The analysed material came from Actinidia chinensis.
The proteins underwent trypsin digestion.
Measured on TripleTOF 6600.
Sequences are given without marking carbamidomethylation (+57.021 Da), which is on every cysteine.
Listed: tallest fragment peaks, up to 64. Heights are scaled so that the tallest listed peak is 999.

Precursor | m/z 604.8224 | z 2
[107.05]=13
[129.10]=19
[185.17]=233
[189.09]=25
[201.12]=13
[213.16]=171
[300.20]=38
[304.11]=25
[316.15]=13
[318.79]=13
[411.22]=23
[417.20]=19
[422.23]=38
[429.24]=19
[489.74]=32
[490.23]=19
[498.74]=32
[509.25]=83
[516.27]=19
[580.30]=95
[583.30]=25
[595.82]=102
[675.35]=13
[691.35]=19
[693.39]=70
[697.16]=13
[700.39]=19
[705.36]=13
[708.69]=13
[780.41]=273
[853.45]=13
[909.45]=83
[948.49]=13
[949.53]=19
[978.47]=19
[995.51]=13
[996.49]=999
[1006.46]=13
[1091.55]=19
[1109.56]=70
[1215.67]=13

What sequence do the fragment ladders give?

Precursor m/z 604.8224, charge 2+, neutral mass 1207.630 Da.

Here is the y series, read from the C-terminus and starting from water plus a proton (19.018):
y(n) 422.23: +403.21 = a gap, left open
y(n) 509.25: +87.02 = S
y(n) 580.30: +71.05 = A
y(n) 693.39: +113.09 = L/I
y(n) 780.41: +87.02 = S
y(n) 909.45: +129.04 = E
y(n) 996.49: +87.04 = S
y(n) 1109.56: +113.07 = L/I
Final y -> MH+: 99.08 = V

b series, reading in from the N-terminus, initial value a proton (1.007):
b2 213.16: +212.15 = a gap consistent with L/I + V
b3 300.20: +87.04 = S
b4 429.24: +129.04 = E
b5 516.27: +87.03 = S
b7 700.39: +184.12 = a gap consistent with A + L/I

These singly charged ions give only part of the sequence: VLSESLAS[403.21]. L stands for leucine or isoleucine, which have the same mass.

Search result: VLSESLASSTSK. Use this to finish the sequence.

The gap of 403.21 is STSK, calculated 403.207.
Peptide mass: 1207.630 Da (calculated).

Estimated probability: 99%
Explained peaks: 996.49: y10, 780.41: y8, 185.17: a2, 213.16: b2, 595.82: parent-18(2+), 580.30: y6, 509.25: y5, 909.45: y9, 1109.56: y11, 693.39: y7, 300.20: b3, 422.23: y4, 489.74: y10-18(2+), 498.74: y10(2+), 304.11: SES internal, 411.22: b4-18, 429.24: b4, 490.23: y10-17(2+), 516.27: b5, 700.39: b7, 978.47: y10-18, 1091.55: y11-18